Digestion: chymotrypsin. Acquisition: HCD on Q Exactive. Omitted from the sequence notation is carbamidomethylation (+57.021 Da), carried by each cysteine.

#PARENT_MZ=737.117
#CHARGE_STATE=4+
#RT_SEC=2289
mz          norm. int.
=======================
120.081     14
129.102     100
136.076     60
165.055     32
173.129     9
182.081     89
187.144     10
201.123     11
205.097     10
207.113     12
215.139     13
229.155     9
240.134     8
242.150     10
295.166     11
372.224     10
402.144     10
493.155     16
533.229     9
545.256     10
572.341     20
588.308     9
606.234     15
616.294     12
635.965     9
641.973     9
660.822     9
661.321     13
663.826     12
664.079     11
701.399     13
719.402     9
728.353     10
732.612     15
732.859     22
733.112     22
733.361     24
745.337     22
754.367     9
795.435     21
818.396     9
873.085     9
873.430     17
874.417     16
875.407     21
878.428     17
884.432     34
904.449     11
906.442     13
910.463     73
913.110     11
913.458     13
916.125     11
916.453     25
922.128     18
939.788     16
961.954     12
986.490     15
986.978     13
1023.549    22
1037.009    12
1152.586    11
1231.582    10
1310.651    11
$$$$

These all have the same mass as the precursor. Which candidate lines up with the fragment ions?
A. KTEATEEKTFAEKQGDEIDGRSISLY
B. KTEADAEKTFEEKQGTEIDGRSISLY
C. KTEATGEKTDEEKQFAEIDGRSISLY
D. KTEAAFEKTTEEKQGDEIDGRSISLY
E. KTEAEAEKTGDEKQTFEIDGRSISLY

Answer: B

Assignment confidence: 0.99
What each peak is: 120.08 -> imm F; 136.08 -> imm Y; 173.13 -> int(SI-CO); 182.08 -> y1; 201.12 -> int(SI); 295.17 -> y2; 545.26 -> b5; 616.29 -> b6; 732.61 -> p-H2O++++; 732.86 -> p-NH3++++; 733.11 -> p-NH3++++ isotope; 733.36 -> p-NH3++++ 2nd isotope; 745.34 -> b7; 754.37 -> b13++; 795.44 -> y7; 818.40 -> b14++; 873.43 -> b8; 884.43 -> b24+++; 910.46 -> y8; 922.13 -> b25+++; 939.79 -> y25+++; 961.95 -> b17++; 986.49 -> y17++; 1023.55 -> y9; 1037.01 -> y18++; 1152.59 -> y10; 1310.65 -> y12